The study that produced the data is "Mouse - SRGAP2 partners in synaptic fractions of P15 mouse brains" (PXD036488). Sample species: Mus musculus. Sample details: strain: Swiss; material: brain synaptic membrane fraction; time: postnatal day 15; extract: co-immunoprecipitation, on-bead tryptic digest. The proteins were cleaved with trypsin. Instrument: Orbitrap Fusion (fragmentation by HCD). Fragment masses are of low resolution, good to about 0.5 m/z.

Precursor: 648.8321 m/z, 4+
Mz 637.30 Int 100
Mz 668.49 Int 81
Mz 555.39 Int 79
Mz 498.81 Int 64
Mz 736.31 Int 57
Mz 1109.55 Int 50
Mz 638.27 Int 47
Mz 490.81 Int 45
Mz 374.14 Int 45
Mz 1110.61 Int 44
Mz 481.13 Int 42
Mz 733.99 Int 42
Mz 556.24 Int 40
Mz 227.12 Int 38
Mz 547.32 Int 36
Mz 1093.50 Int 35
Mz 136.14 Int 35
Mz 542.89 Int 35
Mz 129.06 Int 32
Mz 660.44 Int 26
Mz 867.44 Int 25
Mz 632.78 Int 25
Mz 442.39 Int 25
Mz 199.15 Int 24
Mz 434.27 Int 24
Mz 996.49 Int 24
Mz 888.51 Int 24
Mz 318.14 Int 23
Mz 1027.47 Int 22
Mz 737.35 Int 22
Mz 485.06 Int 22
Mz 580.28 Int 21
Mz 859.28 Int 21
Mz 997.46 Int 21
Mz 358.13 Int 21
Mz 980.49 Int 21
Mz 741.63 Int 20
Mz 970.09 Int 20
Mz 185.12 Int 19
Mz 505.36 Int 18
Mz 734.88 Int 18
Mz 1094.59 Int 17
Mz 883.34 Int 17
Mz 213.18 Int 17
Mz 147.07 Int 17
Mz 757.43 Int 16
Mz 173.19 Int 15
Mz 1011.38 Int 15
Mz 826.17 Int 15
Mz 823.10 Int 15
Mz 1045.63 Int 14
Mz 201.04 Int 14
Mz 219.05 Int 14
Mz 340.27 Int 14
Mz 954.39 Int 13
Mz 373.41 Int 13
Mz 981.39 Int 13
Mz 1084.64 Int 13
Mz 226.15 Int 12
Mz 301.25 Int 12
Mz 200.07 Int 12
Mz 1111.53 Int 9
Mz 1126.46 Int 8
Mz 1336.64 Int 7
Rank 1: THLRDMIILPEM[Oxidation]VGSM[Oxidation]VGVYNGK (90%) or THLRDM[Oxidation]IILPEM[Oxidation]VGSMVGVYNGK (5%)
PTMs: oxidation on M12 and oxidation on M16; Calculated monoisotopic mass: 2591.2910 Da; Matched intensity: 43%; Neutral mass: 2591.299 Da; Order taken from the database: T1-I7, P10-E11, G14-S15, N21-G22
Assigned peaks (top candidate): [(637.30, "y6"), (736.31, "y7"), (638.27, "y6 iso1"), (490.81, "b8++"), (481.13, "y4"), (733.99, "b12++"), (547.32, "b9++"), (1093.50, "b9"), (136.14, "immonium Y"), (129.06, "y1-H2O"), (660.44, "b11++"), (867.44, "b7"), (442.39, "y8++"), (434.27, "b7++"), (318.14, "y3"), (1027.47, "y10"), (737.35, "y7 iso1"), (580.28, "y5"), (980.49, "b8"), (1094.59, "b9 iso1"), (883.34, "y8"), (147.07, "y1"), (981.39, "b8 iso1"), (1126.46, "y11")]